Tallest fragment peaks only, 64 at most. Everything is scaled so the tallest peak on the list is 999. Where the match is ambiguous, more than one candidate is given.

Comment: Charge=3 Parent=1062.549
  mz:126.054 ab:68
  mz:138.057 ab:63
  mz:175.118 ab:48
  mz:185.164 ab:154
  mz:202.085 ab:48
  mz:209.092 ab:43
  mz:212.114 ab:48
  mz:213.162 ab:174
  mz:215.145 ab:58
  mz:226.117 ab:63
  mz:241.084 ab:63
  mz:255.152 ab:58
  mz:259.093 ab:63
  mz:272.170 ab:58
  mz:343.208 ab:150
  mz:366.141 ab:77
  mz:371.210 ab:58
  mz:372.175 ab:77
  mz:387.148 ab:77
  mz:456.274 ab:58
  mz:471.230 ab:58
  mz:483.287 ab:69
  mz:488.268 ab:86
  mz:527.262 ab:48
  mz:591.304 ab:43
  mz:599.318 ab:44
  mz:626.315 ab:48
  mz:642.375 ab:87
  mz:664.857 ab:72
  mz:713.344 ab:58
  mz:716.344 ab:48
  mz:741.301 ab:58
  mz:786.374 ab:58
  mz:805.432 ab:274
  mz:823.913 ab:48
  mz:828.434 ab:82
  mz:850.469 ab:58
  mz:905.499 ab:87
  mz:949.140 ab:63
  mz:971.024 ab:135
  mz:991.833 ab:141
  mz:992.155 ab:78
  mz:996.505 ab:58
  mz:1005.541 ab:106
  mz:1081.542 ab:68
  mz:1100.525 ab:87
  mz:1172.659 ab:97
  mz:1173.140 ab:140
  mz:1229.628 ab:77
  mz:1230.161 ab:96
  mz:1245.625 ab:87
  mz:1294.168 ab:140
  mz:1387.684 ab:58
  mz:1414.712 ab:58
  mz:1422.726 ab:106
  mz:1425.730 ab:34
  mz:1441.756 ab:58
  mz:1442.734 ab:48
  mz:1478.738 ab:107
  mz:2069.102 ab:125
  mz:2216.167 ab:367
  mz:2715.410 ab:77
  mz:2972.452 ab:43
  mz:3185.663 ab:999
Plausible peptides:
* LVEEQENKFQAAVLEELQELSNEALRR (90%)
Mods: none | Chemical formula: C137H225N39O48 | Theoretical neutral mass: 3184.6364 Da | Intensity explained: 50% | Cleavages seen: 10 of 26 | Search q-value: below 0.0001 | Organism: Sus scrofa
Ion assignments:
  mz:126.054 ab:68 n/a
  mz:138.057 ab:63 n/a
  mz:175.118 ab:48 y1
  mz:185.164 ab:154 a2
  mz:202.085 ab:48 n/a
  mz:209.092 ab:43 n/a
  mz:212.114 ab:48 n/a
  mz:213.162 ab:174 b2
  mz:215.145 ab:58 n/a
  mz:226.117 ab:63 n/a
  mz:241.084 ab:63 n/a
  mz:255.152 ab:58 n/a
  mz:259.093 ab:63 n/a
  mz:272.170 ab:58 n/a
  mz:343.208 ab:150 n/a
  mz:366.141 ab:77 n/a
  mz:371.210 ab:58 y6-NH3^2+
  mz:372.175 ab:77 int. LEE
  mz:387.148 ab:77 n/a
  mz:456.274 ab:58 n/a
  mz:471.230 ab:58 n/a
  mz:483.287 ab:69 n/a
  mz:488.268 ab:86 n/a
  mz:527.262 ab:48 n/a
  mz:591.304 ab:43 n/a
  mz:599.318 ab:44 y10-H2O^2+
  mz:626.315 ab:48 n/a
  mz:642.375 ab:87 n/a
  mz:664.857 ab:72 y11^2+
  mz:713.344 ab:58 n/a
  mz:716.344 ab:48 n/a
  mz:741.301 ab:58 n/a
  mz:786.374 ab:58 n/a
  mz:805.432 ab:274 n/a
  mz:823.913 ab:48 n/a
  mz:828.434 ab:82 y7-NH3
  mz:850.469 ab:58 n/a
  mz:905.499 ab:87 n/a
  mz:949.140 ab:63 n/a
  mz:971.024 ab:135 y17^2+
  mz:991.833 ab:141 y25^3+
  mz:992.155 ab:78 n/a
  mz:996.505 ab:58 n/a
  mz:1005.541 ab:106 n/a
  mz:1081.542 ab:68 n/a
  mz:1100.525 ab:87 b9-NH3
  mz:1172.659 ab:97 n/a
  mz:1173.140 ab:140 n/a
  mz:1229.628 ab:77 n/a
  mz:1230.161 ab:96 n/a
  mz:1245.625 ab:87 b10
  mz:1294.168 ab:140 y22^2+
  mz:1387.684 ab:58 b12
  mz:1414.712 ab:58 n/a
  mz:1422.726 ab:106 y24^2+
  mz:1425.730 ab:34 n/a
  mz:1441.756 ab:58 n/a
  mz:1442.734 ab:48 n/a
  mz:1478.738 ab:107 y25-NH3^2+
  mz:2069.102 ab:125 y18
  mz:2216.167 ab:367 y19
  mz:2715.410 ab:77 y23
  mz:2972.452 ab:43 n/a
  mz:3185.663 ab:999 p

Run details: Species of origin: Sus scrofa domesticus. Experimental condition: material: spermatozoa. Peptides were produced with trypsin as the protease. MS/MS acquired on TripleTOF 5600.